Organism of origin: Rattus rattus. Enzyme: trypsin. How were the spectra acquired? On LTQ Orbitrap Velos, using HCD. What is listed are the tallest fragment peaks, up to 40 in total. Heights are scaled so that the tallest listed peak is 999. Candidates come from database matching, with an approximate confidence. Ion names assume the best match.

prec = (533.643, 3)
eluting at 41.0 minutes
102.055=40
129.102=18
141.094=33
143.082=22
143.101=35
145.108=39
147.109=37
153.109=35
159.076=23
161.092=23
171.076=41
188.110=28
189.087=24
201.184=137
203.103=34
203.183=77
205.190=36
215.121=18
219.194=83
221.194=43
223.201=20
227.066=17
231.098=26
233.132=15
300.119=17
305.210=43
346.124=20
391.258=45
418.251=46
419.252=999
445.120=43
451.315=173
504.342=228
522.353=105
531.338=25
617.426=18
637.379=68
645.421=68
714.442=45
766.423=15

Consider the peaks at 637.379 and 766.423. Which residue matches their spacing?
Observed 129.044, residue mass 129.043, matched to glutamate (E).

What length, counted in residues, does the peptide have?
It has 9 residues.

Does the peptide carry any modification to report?
Yes, the peptide carries an iTRAQ 8-plex tag on the N-terminus and an iTRAQ 8-plex tag on K9.

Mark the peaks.
- y1, 451.315
- y2, 522.353
- y3, 637.379
- y4, 766.423
- b1, 419.252
- b3, 645.421
- b4-H2O, 714.442
- a1, 391.258
- a2, 504.342
- a3, 617.426
- int ST-CO, 161.092
- int ST-H2O, 171.076
- int ST, 189.087
- int TE-CO, 203.103
- int TE, 231.098
- int TED, 346.124
- immonium E, 102.055
- whole tag, 305.210

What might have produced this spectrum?
* [+304.2054]-NIISTEDAK[+304.2054] (confident, 99%)